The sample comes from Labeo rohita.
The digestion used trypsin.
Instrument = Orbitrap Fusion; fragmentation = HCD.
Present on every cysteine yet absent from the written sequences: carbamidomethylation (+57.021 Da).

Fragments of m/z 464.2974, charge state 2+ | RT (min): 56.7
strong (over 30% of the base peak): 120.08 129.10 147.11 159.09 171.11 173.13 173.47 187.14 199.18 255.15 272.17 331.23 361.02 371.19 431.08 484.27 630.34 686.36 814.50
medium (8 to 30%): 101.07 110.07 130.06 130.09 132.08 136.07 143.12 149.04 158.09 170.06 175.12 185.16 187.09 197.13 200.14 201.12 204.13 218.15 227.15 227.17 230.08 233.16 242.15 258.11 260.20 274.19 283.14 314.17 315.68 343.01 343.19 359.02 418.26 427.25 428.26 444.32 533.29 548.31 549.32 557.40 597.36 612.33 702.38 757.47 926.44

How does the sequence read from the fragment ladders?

Precursor m/z 464.2974, charge 2+, neutral mass 926.580 Da.

Here is the y series, read from the C-terminus and starting from water plus a proton (19.018):
y1 147.11: +128.09 = K
y2 218.15: +71.04 = A
y3 331.23: +113.08 = L/I
y4 444.32: +113.09 = L/I
y5 557.40: +113.08 = L/I
y7 757.47: +200.07 = tentatively A + E, order unknown
y8 814.50: +57.03 = G
Remainder from the last y ion to MH+: 113.09 = L/I

Starting from a proton (1.007), the b series reads from the N-terminus:
b2 171.11: +170.10 = tentatively A + V, or G + L/I, order unknown
b3 242.15: +71.04 = A
b4 371.19: +129.04 = E
b5 484.27: +113.08 = L/I
b6 597.36: +113.09 = L/I
What remains between the final b ion and the whole peptide (MH+, less water)? 312.22 = a gap consistent with R + R

So the match is IGAELIIAK, and its mass works out to 926.580 Da. Caveat: nothing in these steps tells L from I.

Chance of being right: 99%
Interpreted peaks: 147.11 y1, 218.15 y2, 331.23 y3, 444.32 y4, 557.40 y5, 757.47 y7, 814.50 y8, 171.11 b2, 242.15 b3, 371.19 b4, 484.27 b5, 597.36 b6, 129.10 y1-H2O, 130.09 y1-NH3, 201.12 y2-NH3, 143.12 a2, 343.19 a4, 258.11 int(GAE), 427.25 int(AELI)